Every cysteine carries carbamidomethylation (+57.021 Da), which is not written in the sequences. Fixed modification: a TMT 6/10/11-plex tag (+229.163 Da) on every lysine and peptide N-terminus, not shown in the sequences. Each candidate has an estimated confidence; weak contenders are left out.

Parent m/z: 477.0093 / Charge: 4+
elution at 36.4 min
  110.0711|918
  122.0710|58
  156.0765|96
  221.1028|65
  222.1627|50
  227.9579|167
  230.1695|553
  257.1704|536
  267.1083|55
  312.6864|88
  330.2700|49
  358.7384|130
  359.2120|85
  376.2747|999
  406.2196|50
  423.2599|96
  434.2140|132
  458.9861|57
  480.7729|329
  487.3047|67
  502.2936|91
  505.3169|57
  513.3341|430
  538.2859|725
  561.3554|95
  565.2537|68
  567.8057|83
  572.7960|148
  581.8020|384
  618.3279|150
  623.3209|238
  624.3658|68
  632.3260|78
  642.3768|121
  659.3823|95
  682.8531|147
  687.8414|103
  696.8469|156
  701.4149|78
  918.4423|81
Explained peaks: 376.27: y1, 513.33: y2, 257.17: y2 2+, 642.38: y3, 359.21: b1, 358.74: b2 2+, 423.26: b3 2+, 480.77: b4 2+, 538.29: b5 2+, 581.80: b6 2+, 632.33: b7 2+, 696.85: b8 2+, 624.37: y3-H2O, 312.69: y3-H2O 2+, 572.80: b6-H2O 2+, 623.32: b7-H2O 2+, 687.84: b8-H2O 2+, 267.11: int(EH), 487.30: int(KE), 110.07: H immonium, 230.17: intact tag
Peptide matches:
1) EKEDDSTEHK (confident, 99%)
Modified residues: only the fixed ones
Theoretical neutral mass: 1904.0096 Da
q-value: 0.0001
Species: Drosophila melanogaster
Measured neutral mass: 1904.008 Da

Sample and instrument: Sampled organism(s): Drosophila melanogaster. The study asks how the Cul4-DDB1 substrate receptor BRWD3 controls H3K4 methylation in Drosophila. Anti-HA immunoprecipitates from embryos expressing BRWD3-HA and from Oregon-R control embryos (three biological replicates each) were TMT-labelled, pooled and analysed together to find BRWD3 interactors. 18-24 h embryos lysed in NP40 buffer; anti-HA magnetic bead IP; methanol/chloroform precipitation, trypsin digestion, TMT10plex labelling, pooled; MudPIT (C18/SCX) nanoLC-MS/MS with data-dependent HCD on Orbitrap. The peptides come from proteins digested with trypsin. Instrument: Orbitrap Fusion; fragmentation: HCD.